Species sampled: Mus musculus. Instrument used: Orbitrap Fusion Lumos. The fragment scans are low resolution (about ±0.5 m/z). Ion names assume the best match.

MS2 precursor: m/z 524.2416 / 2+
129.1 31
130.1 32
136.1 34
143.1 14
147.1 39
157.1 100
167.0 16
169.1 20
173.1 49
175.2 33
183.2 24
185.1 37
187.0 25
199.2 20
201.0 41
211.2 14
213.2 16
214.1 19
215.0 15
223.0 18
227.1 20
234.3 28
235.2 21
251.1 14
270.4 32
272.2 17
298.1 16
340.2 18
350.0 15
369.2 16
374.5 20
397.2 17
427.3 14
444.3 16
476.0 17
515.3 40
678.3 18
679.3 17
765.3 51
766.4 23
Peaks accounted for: 147.1 [y1+ +K], 185.1 [b2+ +AL], 272.2 [b3+ +S], 129.1 [y1-H2O+], 444.3 [y4-H3PO4+], 678.3 [y6-H3PO4+], 765.3 [y7-H3PO4+], 167.0 [b2-H2O+], 157.1 [a2+], 136.1 [imm Y], 766.4 [y7-H3PO4+ isotope]
Potential peptides:
- ALSYAS[+79.9663]LDK	high
Modified residues: phosphorylation on S6
Elemental formula: C43H71N10O18P
Monoisotopic mass: 1046.4685 Da
Bonds covered: 3 of 8
Observed mass: 1046.469 Da